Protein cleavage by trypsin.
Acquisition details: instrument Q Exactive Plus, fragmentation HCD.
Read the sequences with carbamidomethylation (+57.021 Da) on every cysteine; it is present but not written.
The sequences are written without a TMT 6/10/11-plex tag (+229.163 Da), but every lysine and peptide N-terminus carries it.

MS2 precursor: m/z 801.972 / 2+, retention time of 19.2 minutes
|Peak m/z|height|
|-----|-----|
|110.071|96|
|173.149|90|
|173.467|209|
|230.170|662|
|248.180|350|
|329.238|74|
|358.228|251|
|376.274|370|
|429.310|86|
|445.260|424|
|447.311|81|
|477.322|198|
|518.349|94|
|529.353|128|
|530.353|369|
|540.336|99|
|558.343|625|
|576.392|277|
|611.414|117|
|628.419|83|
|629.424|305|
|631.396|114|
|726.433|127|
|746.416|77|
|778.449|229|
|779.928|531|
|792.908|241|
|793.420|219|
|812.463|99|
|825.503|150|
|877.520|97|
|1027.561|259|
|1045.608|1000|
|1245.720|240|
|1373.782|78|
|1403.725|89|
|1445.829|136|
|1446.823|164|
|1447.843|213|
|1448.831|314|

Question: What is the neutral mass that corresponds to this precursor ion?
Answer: Multiplying (m/z − 1.00728) by 2 gives a neutral mass of 1601.929 Da.

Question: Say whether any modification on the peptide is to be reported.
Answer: No reportable modification.

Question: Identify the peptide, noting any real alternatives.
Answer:
1. QSLPAVSDVTK (99%)

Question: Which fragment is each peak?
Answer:
- 1045.608: y8
- 230.170: tag ion
- 558.343: b3
- 445.260: b2
- 376.274: y1
- 530.353: a3
- 576.392: y3
- 1027.561: b8
- 358.228: b1
- 1245.720: y10
- 778.449: y5
- 477.322: y2
- 825.503: b6
- 726.433: b5
- 540.336: b3-H2O
- 877.520: y6

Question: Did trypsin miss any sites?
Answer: Count: 0.

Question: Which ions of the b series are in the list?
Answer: b1, b2, b3, b5, b6 and b8.

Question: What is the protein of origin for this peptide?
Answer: Protein disulfide-isomerase (CTHT_0067360, G0SGS2, Chaetomium thermophilum), residues 125 to 135.